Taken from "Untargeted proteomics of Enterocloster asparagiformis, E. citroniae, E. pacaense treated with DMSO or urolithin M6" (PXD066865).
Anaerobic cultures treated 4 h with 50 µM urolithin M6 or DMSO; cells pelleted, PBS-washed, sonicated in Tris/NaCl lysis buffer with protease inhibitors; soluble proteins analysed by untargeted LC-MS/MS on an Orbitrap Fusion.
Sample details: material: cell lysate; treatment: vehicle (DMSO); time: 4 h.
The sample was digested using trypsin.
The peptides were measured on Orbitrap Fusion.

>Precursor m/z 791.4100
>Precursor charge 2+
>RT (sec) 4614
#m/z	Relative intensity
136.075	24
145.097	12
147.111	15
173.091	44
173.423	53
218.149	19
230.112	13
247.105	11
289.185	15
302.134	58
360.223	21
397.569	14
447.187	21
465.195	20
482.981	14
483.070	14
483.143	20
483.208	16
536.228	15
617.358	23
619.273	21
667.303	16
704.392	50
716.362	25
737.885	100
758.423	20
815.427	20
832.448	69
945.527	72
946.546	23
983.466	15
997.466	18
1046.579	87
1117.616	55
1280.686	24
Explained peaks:
147.11: y1+ +K
218.15: y2+ +A
289.19: y3+ +A
360.22: y4+ +A
617.36: y7+ +SAV
704.39: y8+ +S
832.45: y9+ +Q
945.53: y10+ +L
1046.58: y11+ +T
1117.62: y12+ +A
1280.69: y13+ +Y
173.09: b2+ +TA
302.13: b3+ +E
465.20: b4+ +Y
536.23: b5+ +A
815.43: y9-NH3+
447.19: b4-H2O+
619.27: b6-H2O+
145.10: a2+
136.08: immonium Y
Sequence: TAEYATLQSSAVAAAK
Chance of being right: 99%
Close rivals: nothing close
Chemical formula: C68H112N18O25
Mass error: +0.5 ppm
Bond coverage: 12 of 15
Protein match: Carboxyl transferase domain-containing protein (WMQ36_28285, A0ABV1DGA9)
Location: 429-444
Species: Enterocloster hominis
Observed mass: 1580.805 Da
Order not shown by the fragments: T1-A2, S10-V12